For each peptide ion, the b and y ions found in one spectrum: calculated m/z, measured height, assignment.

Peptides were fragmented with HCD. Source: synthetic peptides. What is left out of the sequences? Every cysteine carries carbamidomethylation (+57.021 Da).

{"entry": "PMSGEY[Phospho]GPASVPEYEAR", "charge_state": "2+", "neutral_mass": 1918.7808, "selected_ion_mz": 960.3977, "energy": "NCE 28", "mz": [175.119,229.101,246.156,316.133,375.199,502.197,538.262,745.226,764.357,802.248,846.351,863.426,950.458,970.338,1057.370,1118.548,1156.438,1175.569,1418.599,1604.663,1691.695], "h": [0.030,0.070,0.100,0.110,0.030,0.110,0.070,0.150,1.000,0.030,0.030,0.170,0.170,0.090,0.060,0.180,0.110,0.310,0.120,0.030,0.040], "annotation": ["y1","b2","y2","b3","y3","b5","y4","b6","y6","b7","y15++","y7","y8","b9","b10","y10","b11","y11","y12","y14","y15"]}

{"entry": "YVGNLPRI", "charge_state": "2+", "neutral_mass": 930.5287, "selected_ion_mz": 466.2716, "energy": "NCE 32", "mz": [132.102,263.139,320.160,385.256,498.340,612.383,669.404,768.473], "h": [0.040,0.080,0.010,0.110,0.040,0.040,1.000,0.140], "annotation": ["y1","b2","b3","y3","y4","y5","y6","y7"]}

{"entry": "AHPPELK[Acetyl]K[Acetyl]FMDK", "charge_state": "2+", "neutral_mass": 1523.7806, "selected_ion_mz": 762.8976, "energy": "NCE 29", "mz": [147.113,209.103,262.140,306.156,393.180,540.249,610.323,658.850,710.354,727.379,985.547,993.544,1122.586,1219.639,1316.692], "h": [0.030,0.290,0.030,0.020,0.020,0.020,0.100,1.000,0.020,0.020,0.020,0.020,0.020,0.090,0.380], "annotation": ["y1","b2","y2","b3","y3","y4","y9++","y10++","y5","y11++","b8","y7","y8","y9","y10"]}

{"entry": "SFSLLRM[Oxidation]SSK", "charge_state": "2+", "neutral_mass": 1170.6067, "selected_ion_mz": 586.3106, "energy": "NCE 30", "mz": [147.113,234.145,235.108,322.140,469.260,542.795,624.313,704.409,737.397,850.482,937.514,1025.508], "h": [0.375,0.250,0.750,0.500,0.750,0.250,0.250,0.125,0.375,0.250,1.000,0.375], "annotation": ["y1","y2","b2","b3","y8++","y9++","y5","b6","y6","y7","y8","b9"]}

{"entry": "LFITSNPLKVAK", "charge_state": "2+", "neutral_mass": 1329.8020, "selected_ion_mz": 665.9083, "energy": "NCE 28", "mz": [147.113,218.150,261.160,317.218,374.244,428.766,445.313,475.292,479.290,507.803,535.832,557.337,562.324,609.366,655.450,676.366,769.493,856.525,886.503,957.573,1014.598,1070.657,1113.667,1184.704,1217.725], "h": [0.140,0.180,1.000,0.100,0.130,0.020,0.060,0.090,0.140,0.030,0.690,0.020,0.010,0.360,0.320,0.030,0.150,0.290,0.020,0.640,0.030,0.440,0.090,0.090,0.030], "annotation": ["y1","y2","b2","y3","b3","y8++","y4","b4","y9++","b9++","y10++","b10++","b5","y11++","y6","b6","y7","y8","b8","y9","b9","y10","b10","b11","y11"]}

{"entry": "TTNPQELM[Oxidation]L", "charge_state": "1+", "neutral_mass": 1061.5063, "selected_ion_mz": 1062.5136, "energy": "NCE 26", "mz": [317.146,392.221,521.264,542.257,671.299,746.375,784.384,860.418,931.419], "h": [0.030,0.030,0.030,0.080,0.290,1.000,0.390,0.150,0.230], "annotation": ["b3","y3","y4","b5","b6","y6","b7","y7","b8"]}

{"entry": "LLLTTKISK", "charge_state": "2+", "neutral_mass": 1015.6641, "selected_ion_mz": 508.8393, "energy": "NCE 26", "mz": [147.113,227.175,234.145,340.259,347.229,395.755,441.307,452.297,475.324,576.372,677.419,783.534,790.503,870.566,903.587], "h": [0.040,0.550,0.060,0.060,0.030,0.320,0.020,0.200,0.030,0.110,0.460,0.030,1.000,0.030,0.100], "annotation": ["y1","b2","y2","b3","y3","y7++","b4","y8++","y4","y5","y6","b7","y7","b8","y8"]}

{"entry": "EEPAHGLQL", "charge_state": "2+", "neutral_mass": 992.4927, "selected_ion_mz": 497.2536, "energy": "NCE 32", "mz": [132.102,259.092,260.160,368.211,431.706,567.325,621.263,638.362,734.347,735.415,862.405], "h": [0.440,0.320,0.090,0.200,0.020,0.290,0.050,0.070,0.200,1.000,0.110], "annotation": ["y1","b2","y2","y7++","b8++","y5","b6","y6","b7","y7","b8"]}

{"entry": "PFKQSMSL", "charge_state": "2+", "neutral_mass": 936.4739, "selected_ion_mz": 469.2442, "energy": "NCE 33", "mz": [132.102,219.134,245.128,251.145,294.661,350.174,360.181,373.223,403.697,501.282,565.265,588.314,693.360,719.354,806.387,840.428], "h": [0.650,1.000,0.240,0.020,0.060,0.030,0.040,0.210,0.120,0.200,0.060,0.170,0.460,0.170,0.070,0.520], "annotation": ["y1","y2","b2","b4++","b5++","y3","b6++","b3","b7++","b4","y5","b5","y6","b6","b7","y7"]}